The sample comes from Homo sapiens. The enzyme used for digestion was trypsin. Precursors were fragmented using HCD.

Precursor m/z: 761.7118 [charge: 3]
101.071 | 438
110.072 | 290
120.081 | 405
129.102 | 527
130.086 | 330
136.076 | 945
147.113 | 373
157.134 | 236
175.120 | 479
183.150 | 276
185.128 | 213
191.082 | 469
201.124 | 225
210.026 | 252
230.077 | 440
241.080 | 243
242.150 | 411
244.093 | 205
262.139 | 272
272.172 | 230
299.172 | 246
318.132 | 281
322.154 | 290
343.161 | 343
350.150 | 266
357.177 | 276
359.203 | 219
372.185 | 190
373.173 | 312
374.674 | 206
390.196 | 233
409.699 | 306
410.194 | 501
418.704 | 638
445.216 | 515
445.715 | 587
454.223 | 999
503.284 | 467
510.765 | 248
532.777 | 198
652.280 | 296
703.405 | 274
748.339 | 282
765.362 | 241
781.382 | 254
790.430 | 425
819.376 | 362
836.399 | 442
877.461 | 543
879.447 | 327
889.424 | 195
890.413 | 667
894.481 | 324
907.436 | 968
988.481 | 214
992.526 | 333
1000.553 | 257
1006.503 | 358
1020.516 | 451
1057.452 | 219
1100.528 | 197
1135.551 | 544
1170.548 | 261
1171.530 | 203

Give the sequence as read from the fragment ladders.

The precursor at m/z 761.7118 with charge 3+ has a neutral mass of 2282.114 Da.

Reading from the C-terminal end, the y series starts at water plus a proton (19.018):
y1 147.113: +128.095 = K
y2 262.139: +115.026 = D
y3 390.196: +128.057 = Q
y4 503.284: +113.088 = L/I
y6 703.405: +200.121 = perhaps L/I + S, or T + V (order unknown)
y7 790.430: +87.025 = S
y8 877.461: +87.031 = S
y9 1006.503: +129.042 = E
y10 1135.551: +129.048 = E
From the last y ion up to MH+: 1147.57 = an unassigned stretch

b fragments, read from the N-terminus, starting with one proton (1.007):
b ion 652.280: +651.273 = an unassigned stretch
b ion 765.362: +113.082 = L/I
b ion 836.399: +71.037 = A
b ion 907.436: +71.037 = A
b ion 1020.516: +113.080 = L/I

Given the precursor mass, the b ion at 1020.516 and the y ion at 1135.551 break bonds that are 128.06 apart: Q

Putting the steps together: {651.273}LAALQEESS{200.121}LQDK. This is not a full sequence. L stands for leucine or isoleucine, which have the same mass.

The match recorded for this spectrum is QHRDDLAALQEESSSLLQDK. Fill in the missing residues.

QHRDD weighs 651.272, for the gap of 651.273.
SL weighs 200.116, for the gap of 200.121.
Its calculated mass is 2282.114 Da, and the precursor gives 2282.114.

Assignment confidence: 99%
Ions assigned: a1 101.07, imm. H 110.07, y1-H2O 129.10, y1-NH3 130.09, y1 147.11, int(LA-CO) 157.13, int(LA) 185.13, int(SL) 201.12, int(LQ) 242.15, int(QD) 244.09, y2 262.14, b5-NH3++ 318.13, int(LQD) 357.18, y3-H2O 372.19, y3-NH3 373.17, b6-NH3++ 374.67, y3 390.20, b7-H2O++ 409.70, b7-NH3++ 410.19, b7++ 418.70, b8-H2O++ 445.22, b8-NH3++ 445.72, b8++ 454.22, y4 503.28, b9++ 510.77, b5 652.28, y6 703.41, b6-NH3 748.34, b6 765.36, y7 790.43, b7-NH3 819.38, b7 836.40, y8 877.46, a8 879.45, b8-H2O 889.42, b8-NH3 890.41, b8 907.44, a9 992.53, y9 1006.50, b9 1020.52, y10 1135.55